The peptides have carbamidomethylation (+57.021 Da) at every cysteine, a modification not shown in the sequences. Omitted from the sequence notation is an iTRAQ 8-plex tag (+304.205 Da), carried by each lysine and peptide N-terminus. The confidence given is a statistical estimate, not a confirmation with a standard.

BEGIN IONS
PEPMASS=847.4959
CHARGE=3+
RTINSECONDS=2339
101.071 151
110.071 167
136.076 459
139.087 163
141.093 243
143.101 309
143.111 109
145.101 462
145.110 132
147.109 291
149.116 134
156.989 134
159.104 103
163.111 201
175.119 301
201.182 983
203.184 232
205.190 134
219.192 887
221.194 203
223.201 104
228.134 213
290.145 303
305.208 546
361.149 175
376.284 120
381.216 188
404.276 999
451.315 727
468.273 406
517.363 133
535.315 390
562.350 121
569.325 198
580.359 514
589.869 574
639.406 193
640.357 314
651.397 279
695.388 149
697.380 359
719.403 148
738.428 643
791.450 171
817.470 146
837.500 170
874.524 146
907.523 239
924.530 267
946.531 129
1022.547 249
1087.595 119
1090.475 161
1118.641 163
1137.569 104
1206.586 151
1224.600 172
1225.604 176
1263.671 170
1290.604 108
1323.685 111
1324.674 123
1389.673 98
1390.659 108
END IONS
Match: VLGKGDVPGSDLVDEK
How sure: 99%
PTMs: only the fixed ones
Formula: C91[13C]21H190N27[15N]3O35
Monoisotopic mass: 2539.4625 Da
Error: +1.3 ppm
Bond coverage: 9 of 15
Protein match: serine--tRNA ligase (C7M84_022485, A0A423U6I5)
Precursor neutral mass: 2539.466 Da
Marked peaks:
m/z 376.284: a1
m/z 404.276: b1
m/z 451.315: y1
m/z 517.363: b2
m/z 562.350: y2-H2O
m/z 580.359: y2
m/z 589.869: b6++
m/z 639.406: b7++
m/z 695.388: y3
m/z 817.470: b11++
m/z 907.523: y5
m/z 1022.547: y6
m/z 1263.671: y9
Apparently also in the isolation window: YTAGPLDNSVQYSVSAEK, 3+, precursor 846.45. Ions: b2 569.325, b3 640.357, y3 651.397, b4 697.380, y4 738.428, y5 837.500, y6 924.530, y7 1087.595

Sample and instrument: Species of origin: Penaeus vannamei. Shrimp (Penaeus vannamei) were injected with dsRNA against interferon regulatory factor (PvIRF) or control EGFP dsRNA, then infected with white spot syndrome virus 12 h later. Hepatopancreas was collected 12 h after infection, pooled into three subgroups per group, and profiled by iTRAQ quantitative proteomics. The sample: material: hepatopancreas; treatment: white spot syndrome virus infection; time: 12 h post infection. Digest: trypsin. These spectra were measured on Q Exactive HF.